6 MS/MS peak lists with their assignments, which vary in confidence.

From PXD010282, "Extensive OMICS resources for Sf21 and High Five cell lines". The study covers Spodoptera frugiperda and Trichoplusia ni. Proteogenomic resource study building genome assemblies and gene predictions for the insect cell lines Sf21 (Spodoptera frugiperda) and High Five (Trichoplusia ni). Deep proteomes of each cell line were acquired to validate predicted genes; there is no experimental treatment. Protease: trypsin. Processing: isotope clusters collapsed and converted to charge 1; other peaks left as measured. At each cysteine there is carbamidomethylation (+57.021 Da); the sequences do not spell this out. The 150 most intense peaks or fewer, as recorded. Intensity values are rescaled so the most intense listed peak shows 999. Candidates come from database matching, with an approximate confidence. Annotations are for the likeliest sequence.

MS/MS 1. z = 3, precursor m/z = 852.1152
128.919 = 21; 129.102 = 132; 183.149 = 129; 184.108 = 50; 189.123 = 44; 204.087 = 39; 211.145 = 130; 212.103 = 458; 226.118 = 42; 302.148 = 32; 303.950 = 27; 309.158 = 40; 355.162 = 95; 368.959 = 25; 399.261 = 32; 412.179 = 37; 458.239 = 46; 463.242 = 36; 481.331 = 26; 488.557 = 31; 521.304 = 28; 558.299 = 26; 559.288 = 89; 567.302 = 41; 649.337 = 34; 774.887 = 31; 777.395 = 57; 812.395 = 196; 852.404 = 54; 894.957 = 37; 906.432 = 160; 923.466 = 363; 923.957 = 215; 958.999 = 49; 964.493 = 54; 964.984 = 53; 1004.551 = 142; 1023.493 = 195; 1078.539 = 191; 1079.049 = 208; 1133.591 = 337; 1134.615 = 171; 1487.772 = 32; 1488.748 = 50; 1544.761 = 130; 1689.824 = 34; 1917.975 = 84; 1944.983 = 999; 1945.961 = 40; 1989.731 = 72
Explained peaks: 189.123 -> y(2); 399.261 -> y(4); 1004.551 -> b(9); 1133.591 -> b(10); 567.302 -> b(10)^2; 1487.772 -> b(13); 1544.761 -> b(14); 894.957 -> b(16)^2; 923.466 -> b(17)^2; 1944.983 -> b(18); 1078.539 -> b(20)^2; 211.145 -> b(2)-17; 558.299 -> b(10)-18^2; 812.395 -> b(15)-18^2; 964.493 -> b(18)-17^2; 184.108 -> int PN-28; 212.103 -> int PN; 226.118 -> int PQ; 302.148 -> int GPF; 309.158 -> int PNP; 355.162 -> int EPQ; 1079.049 -> b(20)^2 13C
What it could be:
1. VKPEHVSNIEPQEGPFGVPNPLVA: 90%
Formula: C116H180N30O35
Monoisotopic mass: 2553.3227 Da
Share of listed intensity explained: 65%
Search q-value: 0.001

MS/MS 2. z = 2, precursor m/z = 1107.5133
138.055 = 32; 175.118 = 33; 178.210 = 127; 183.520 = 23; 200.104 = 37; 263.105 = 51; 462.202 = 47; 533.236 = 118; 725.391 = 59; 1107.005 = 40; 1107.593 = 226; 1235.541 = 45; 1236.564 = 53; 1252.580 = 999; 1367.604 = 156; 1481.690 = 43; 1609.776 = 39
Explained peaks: 175.118 -> y(1); 725.391 -> y(5); 1252.580 -> y(10); 1367.604 -> y(11); 263.105 -> b(2); 462.202 -> b(4); 533.236 -> b(5); 1235.541 -> y(10)-17; 200.104 -> int AQ
What it could be:
1. DFAQAAQLDPNNSDIYHHR selected as M+2: 90%
Formula: C95H138N30O32
Monoisotopic mass: 2211.0093 Da
Share of listed intensity explained: 73%
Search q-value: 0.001
Protein match: Mitochondrial import receptor subunit TOM70 (LOC113497203, A0A7E5VVS0)

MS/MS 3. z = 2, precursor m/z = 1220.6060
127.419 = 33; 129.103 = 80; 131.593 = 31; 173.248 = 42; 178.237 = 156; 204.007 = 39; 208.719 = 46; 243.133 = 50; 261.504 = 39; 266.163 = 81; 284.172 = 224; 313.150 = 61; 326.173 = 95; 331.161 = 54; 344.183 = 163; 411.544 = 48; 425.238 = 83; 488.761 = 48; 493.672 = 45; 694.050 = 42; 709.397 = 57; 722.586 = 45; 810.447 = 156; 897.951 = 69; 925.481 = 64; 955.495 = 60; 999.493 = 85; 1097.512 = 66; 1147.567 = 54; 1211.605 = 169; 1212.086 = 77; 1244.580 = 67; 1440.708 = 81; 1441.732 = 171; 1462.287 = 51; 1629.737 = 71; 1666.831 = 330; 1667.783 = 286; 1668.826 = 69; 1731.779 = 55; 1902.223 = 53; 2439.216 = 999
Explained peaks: 284.172 -> y(2); 709.397 -> y(6); 810.447 -> y(7); 925.481 -> y(8); 1097.512 -> y(10); 1244.580 -> y(11); 1440.708 -> y(13); 1666.831 -> y(15); 897.951 -> y(16)^2; 243.133 -> b(2); 344.183 -> b(3); 999.493 -> b(9); 1629.737 -> b(15); 129.103 -> y(1)-18; 266.163 -> y(2)-18; 326.173 -> b(3)-18; 425.238 -> b(4)-18; 1211.605 -> prec-17^2; 313.150 -> int PQS; 331.161 -> int SDK
What it could be:
1. ELTVSDKPEPVFGDDTPQSIHK selected as M+1: 99%
Formula: C107H167N27O38
Monoisotopic mass: 2438.1965 Da
Share of listed intensity explained: 46%
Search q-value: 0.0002
Protein match: Nesprin-1-like isoform X1 (LOC113497210, A0A7E5VVT2)

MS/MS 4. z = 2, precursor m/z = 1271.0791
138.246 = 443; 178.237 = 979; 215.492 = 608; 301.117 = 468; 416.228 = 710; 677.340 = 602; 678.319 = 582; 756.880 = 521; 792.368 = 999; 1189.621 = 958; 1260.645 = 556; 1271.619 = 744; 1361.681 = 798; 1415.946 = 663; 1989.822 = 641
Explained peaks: 416.228 -> y(4); 677.340 -> y(6); 792.368 -> y(7); 1260.645 -> y(12); 1361.681 -> y(13); 301.117 -> int DAN
What it could be:
1. VANFTGEDANCTAGQVIDNFPSGR selected as M+1: 60%

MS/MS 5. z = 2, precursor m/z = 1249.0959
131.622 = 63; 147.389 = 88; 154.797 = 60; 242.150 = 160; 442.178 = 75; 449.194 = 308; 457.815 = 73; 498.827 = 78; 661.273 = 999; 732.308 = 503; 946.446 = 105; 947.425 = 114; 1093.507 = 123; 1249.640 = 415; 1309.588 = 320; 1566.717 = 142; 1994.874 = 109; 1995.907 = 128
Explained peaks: 449.194 -> y(3); 661.273 -> y(5); 732.308 -> y(6); 946.446 -> y(8); 1093.507 -> y(9); 1309.588 -> y(11); 1566.717 -> y(14); 1994.874 -> y(18); 242.150 -> b(2)
What it could be:
1. QLFIGQENGTVSEFTLAPDCNR selected as M+1: 90%
Formula: C107H166N30O37S
Monoisotopic mass: 2495.1751 Da
Share of listed intensity explained: 72%
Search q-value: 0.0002
Protein match: WD repeat and FYVE domain-containing protein 2 (LOC113493185, A0A7E5VEY9)

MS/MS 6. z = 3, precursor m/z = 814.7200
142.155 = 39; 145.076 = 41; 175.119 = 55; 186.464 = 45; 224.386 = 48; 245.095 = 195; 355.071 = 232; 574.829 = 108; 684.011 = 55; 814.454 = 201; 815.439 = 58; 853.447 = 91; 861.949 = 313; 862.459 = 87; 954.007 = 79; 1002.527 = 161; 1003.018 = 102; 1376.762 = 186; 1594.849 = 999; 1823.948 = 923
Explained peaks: 175.119 -> y(1); 574.829 -> y(11)^2; 1376.762 -> y(13); 1594.849 -> y(15); 861.949 -> y(16)^2; 1823.948 -> y(17); 245.095 -> int PM(+15.99)
What it could be:
1. EEDPM(+15.99)TQSMVETGPPRPAPLSR selected as M+1: 85%
Formula: C101H165N29O37S2
Monoisotopic mass: 2440.1363 Da
Share of listed intensity explained: 69%
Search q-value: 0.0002
Protein match: Kinesin-like protein KIF21A (LOC113502230, A0A7E5WFQ2)